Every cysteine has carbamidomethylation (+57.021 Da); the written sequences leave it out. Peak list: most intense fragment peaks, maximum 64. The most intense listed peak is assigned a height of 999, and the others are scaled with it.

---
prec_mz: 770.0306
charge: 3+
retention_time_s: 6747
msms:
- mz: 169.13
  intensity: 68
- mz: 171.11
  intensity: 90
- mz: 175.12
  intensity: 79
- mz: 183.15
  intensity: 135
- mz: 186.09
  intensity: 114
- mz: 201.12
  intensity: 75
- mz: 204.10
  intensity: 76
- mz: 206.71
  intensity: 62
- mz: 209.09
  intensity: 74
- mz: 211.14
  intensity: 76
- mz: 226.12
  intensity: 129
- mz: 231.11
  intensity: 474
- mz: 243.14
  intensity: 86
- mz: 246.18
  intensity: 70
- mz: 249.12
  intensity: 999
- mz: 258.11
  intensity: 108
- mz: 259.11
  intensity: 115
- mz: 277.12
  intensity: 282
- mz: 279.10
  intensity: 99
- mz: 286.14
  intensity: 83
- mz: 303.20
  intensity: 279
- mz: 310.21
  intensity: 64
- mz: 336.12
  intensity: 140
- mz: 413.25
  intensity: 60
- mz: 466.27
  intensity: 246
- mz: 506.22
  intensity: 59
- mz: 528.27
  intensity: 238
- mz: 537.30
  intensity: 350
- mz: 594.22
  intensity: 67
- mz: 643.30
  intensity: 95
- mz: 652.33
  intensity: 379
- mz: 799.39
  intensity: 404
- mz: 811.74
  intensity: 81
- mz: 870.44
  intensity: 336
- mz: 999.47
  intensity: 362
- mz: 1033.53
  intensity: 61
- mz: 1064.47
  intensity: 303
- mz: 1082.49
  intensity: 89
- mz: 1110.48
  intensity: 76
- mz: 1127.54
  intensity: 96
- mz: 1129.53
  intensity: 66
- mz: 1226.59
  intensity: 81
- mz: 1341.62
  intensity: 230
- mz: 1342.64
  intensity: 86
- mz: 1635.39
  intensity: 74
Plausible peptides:
#1 EFYDGLNKDVQEAFDAYGVK (confidence 99%)
Molecular formula: C105H150N24O35 | Monoisotopic mass: 2307.0695 Da | Precursor mass error: +0.2 ppm | Matched intensity: 70% | Cleavages seen: 12 of 19 | Measured neutral mass: 2307.070 Da
Matched peaks:
| m/z | ion |
|---|---|
| 246.18 | y2 |
| 303.20 | y3 |
| 466.27 | y4 |
| 537.30 | y5 |
| 652.33 | y6 |
| 799.39 | y7 |
| 870.44 | y8 |
| 999.47 | y9 |
| 1127.54 | y10 |
| 1226.59 | y11 |
| 1341.62 | y12 |
| 277.12 | b2 |
| 259.11 | b2-18 |
| 594.22 | b5-18 |
| 1064.47 | b9-18 |
| 249.12 | a2 |
| 171.11 | internal-GL |
| 243.14 | internal-NK |
| 258.11 | internal-QE |
| 279.10 | internal-YD |
| 286.14 | internal-DGL |
| 336.12 | internal-YDG |
| 413.25 | internal-GLNK |
| 1342.64 | y12 isotope |

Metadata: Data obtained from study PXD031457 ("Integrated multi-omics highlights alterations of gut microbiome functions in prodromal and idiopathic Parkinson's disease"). Proteins were subjected to digestion with trypsin. Spectrometer: Q Exactive HF.